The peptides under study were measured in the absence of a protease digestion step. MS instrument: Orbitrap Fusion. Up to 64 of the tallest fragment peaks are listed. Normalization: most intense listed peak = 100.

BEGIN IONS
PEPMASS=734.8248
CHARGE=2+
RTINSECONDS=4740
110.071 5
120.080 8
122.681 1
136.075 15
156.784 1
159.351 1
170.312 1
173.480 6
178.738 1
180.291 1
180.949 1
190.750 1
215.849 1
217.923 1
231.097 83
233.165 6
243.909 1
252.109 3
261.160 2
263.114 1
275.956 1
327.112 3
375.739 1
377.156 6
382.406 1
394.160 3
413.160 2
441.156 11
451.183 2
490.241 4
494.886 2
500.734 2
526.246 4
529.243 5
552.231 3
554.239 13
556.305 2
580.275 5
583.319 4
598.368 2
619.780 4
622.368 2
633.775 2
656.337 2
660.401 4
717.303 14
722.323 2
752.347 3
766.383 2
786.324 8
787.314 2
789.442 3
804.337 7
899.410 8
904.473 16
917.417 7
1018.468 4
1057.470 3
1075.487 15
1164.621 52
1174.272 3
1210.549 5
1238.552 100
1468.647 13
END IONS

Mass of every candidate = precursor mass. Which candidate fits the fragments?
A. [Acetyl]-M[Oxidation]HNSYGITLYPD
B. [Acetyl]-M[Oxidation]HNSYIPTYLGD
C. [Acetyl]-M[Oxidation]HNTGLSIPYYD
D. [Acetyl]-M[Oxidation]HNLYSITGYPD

[Acetyl]-M[Oxidation]HNLYSITGYPD, choice D.

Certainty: high, 99%
Marked peaks:
ion	m/z
y2	231.097
y3	394.160
y4	451.183
y5	552.231
y7	752.347
b2	327.112
b3	441.156
b4	554.239
b5	717.303
b6	804.337
b7	917.417
b8	1018.468
b9	1075.487
b10	1238.552
b10++	619.780
b2-CH4SO	263.114
b3-CH4SO	377.156
b4-CH4SO	490.241
b6-H2O	786.324
b6-NH3	787.314
b7-H2O	899.410
b8-H2O++	500.734
b9-H2O	1057.470
b9-H2O++	529.243
a3	413.160
a4	526.246
a10	1210.549
prec	1468.647
internal HN	252.109
imm. H	110.071
imm. Y	136.075